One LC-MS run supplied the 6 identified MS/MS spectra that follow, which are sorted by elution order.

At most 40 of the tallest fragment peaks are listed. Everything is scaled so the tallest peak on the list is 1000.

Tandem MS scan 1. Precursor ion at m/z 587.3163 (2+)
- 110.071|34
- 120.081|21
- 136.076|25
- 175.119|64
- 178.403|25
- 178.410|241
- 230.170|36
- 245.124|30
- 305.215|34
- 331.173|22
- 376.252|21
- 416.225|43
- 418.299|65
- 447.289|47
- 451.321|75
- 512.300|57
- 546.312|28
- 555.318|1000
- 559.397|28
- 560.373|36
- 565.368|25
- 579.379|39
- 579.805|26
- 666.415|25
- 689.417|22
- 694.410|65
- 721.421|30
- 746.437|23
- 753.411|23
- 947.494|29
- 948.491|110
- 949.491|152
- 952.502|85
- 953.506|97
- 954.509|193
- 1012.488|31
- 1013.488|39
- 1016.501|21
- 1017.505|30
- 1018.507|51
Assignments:
- imm(F), 120.08
- y1, 175.12
- y2-17, 245.12
- cleaved tag, 305.22
- y4-64, 416.23
- b1, 418.30
- precursor-64^2, 555.32
- b2, 565.37
- a3, 666.42
- b3, 694.41
Leading candidate: [+304.2071]-LFEM[+15.9949]ASR, 90%
Mods: a TMTpro tag on the N-terminus and oxidation on M4
Source protein: Ribosomal RNA processing protein 1 homolog A (RRP1, P56182)

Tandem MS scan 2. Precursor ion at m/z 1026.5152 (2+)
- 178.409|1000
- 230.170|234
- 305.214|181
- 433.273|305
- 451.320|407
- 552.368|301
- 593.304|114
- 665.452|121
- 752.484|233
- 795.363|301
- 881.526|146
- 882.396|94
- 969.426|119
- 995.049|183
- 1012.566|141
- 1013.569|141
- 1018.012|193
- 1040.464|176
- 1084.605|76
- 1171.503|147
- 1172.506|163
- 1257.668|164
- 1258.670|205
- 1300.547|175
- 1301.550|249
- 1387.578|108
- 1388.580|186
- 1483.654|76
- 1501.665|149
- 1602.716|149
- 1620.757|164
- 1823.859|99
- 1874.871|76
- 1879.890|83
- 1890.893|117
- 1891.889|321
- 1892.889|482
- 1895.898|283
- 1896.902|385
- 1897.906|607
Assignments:
- cleaved tag, 305.21
- b1, 433.27
- y1, 451.32
- y2, 552.37
- b2, 593.30
- y3, 665.45
- y4, 752.48
- b4, 795.36
- y5, 881.53
- b5, 882.40
- b6, 969.43
- y6, 1012.57
- y6 iso1, 1013.57
- b7, 1040.46
- b8, 1171.50
- b8 iso1, 1172.51
- y9, 1257.67
- y9 iso1, 1258.67
- b9, 1300.55
- b9 iso1, 1301.55
- b10, 1387.58
Leading candidate: [+304.2071]-QC[+57.0215]SDSSAMESLTK[+304.2071], 99%
Mods: a TMTpro tag on the N-terminus, carbamidomethylation on C2 and a TMTpro tag on K13
Source protein: Stalled ribosome sensor GCN1 (GCN1, Q92616)

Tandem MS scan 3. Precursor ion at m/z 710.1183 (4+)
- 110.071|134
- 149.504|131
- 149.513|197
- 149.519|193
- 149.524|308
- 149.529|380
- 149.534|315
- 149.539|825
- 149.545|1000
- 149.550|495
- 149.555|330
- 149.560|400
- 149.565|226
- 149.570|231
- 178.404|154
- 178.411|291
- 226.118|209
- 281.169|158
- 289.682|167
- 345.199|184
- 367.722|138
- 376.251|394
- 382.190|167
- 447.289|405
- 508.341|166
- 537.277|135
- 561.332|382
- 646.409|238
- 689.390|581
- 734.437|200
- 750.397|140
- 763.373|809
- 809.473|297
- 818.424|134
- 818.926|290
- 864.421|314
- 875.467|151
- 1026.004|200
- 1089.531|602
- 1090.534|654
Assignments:
- imm(H), 110.07
- b1, 376.25
- y6^2, 382.19
- b2, 447.29
- y4, 537.28
- b3, 561.33
- b4, 689.39
- y6, 763.37
- b12^2, 818.42
- y7, 864.42
- y9, 1089.53
- y9 iso1, 1090.53
Leading candidate: [+304.2071]-AANQVEETLHTHLPQTPETNFR, 90%
Mods: a TMTpro tag on the N-terminus
Source protein: Zinc finger MYM-type protein 4 (ZMYM4, Q5VZL5)

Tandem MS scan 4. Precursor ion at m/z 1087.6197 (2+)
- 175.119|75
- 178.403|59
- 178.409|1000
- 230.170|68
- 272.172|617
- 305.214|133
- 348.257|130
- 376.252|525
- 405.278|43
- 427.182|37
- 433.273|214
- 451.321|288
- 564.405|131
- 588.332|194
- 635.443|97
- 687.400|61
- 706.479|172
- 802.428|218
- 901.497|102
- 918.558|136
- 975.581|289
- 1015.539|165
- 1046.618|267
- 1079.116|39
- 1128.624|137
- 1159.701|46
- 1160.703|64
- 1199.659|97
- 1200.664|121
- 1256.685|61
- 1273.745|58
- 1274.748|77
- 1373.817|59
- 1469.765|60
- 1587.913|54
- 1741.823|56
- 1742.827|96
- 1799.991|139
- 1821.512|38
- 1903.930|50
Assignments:
- cleaved tag, 305.21
- a1, 348.26
- b1, 376.25
- internal PDVD, 427.18
- y1, 451.32
- y2, 564.41
- b3, 588.33
- y3, 635.44
- b4, 687.40
- y4, 706.48
- b5, 802.43
- b6, 901.50
- y6, 918.56
- y7, 975.58
- b7, 1015.54
- y8, 1046.62
- precursor-17^2, 1079.12
- b8, 1128.62
- y9, 1159.70
- y9 iso1, 1160.70
- b9, 1199.66
- b9 iso1, 1200.66
- b10, 1256.69
- y10, 1273.75
- y10 iso1, 1274.75
Leading candidate: [+304.2071]-APDVDVNIAGPDAALK[+304.2071], 99%
Mods: a TMTpro tag on the N-terminus and a TMTpro tag on K16
Source protein: Neuroblast differentiation-associated protein AHNAK (AHNAK, Q09666)

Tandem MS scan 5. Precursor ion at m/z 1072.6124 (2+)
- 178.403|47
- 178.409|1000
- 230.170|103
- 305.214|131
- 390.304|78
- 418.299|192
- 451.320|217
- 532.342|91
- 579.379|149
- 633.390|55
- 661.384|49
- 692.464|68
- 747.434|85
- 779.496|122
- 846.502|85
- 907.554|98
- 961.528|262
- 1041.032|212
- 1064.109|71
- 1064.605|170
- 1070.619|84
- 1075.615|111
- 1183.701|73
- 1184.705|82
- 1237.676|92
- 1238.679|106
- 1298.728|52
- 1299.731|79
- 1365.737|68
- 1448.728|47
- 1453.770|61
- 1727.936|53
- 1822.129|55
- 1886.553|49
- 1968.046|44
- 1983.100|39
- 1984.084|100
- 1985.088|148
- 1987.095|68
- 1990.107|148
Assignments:
- cleaved tag, 305.21
- a1, 390.30
- b1, 418.30
- y1, 451.32
- b2, 532.34
- y2, 579.38
- b3, 633.39
- y3, 692.46
- b4, 747.43
- y4, 779.50
- b5, 846.50
- y5, 907.55
- b6, 961.53
- precursor-17^2, 1064.11
- precursor-17^2 iso1, 1064.61
- y6, 1070.62
- y7, 1183.70
- y7 iso1, 1184.71
- b8, 1237.68
- b8 iso1, 1238.68
- y8, 1298.73
- y8 iso1, 1299.73
- b9, 1365.74
Leading candidate: [+304.2071]-LNTNVDLYQSLQK[+304.2071], 99%
Mods: a TMTpro tag on the N-terminus and a TMTpro tag on K13
Source protein: Mitochondrial intermediate peptidase (MIPEP, Q99797)

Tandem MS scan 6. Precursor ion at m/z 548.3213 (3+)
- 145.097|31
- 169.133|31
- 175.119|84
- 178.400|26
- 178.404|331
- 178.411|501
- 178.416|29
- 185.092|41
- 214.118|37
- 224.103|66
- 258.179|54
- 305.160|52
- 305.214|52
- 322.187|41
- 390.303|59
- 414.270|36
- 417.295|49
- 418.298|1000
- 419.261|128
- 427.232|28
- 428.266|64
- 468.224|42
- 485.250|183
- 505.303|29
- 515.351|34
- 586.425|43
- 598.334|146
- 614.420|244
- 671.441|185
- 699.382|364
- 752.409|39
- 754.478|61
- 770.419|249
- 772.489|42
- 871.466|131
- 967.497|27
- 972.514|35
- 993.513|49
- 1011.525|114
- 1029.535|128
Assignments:
- y1, 175.12
- y2-17, 305.16
- cleaved tag, 305.21
- y2, 322.19
- a1, 390.30
- b1, 418.30
- y7-18^2, 427.23
- y3-17, 468.22
- y3, 485.25
- b2, 515.35
- a3, 586.43
- y4, 598.33
- b3, 614.42
- b4, 671.44
- y5, 699.38
- y6-18, 752.41
- b5-18, 754.48
- y6, 770.42
- b5, 772.49
- y7, 871.47
- y8, 972.51
- y9-18, 1011.53
- y9, 1029.54
Leading candidate: [+304.2071]-LPVGTTATLYFR, 99%
Mods: a TMTpro tag on the N-terminus
Source protein: Very-long-chain enoyl-CoA reductase (TECR, Q9NZ01)

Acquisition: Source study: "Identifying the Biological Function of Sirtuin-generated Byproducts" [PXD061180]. Species: Homo sapiens. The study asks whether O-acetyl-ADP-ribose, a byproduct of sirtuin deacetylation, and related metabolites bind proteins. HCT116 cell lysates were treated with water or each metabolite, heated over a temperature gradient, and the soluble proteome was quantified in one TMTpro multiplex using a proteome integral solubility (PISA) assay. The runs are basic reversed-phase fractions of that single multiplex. Recorded for this sample: strain: HCT116; material: cell lysate; extract: soluble fraction after 48-58 °C heat gradient; multiplexed treatments: water control, O-acetyl-ADP-ribose, ADP-ribose, nicotinamide, NAD, AMP (1 mM each). Proteins were digested with trypsin. Run on Orbitrap Fusion Lumos, fragmented with HCD.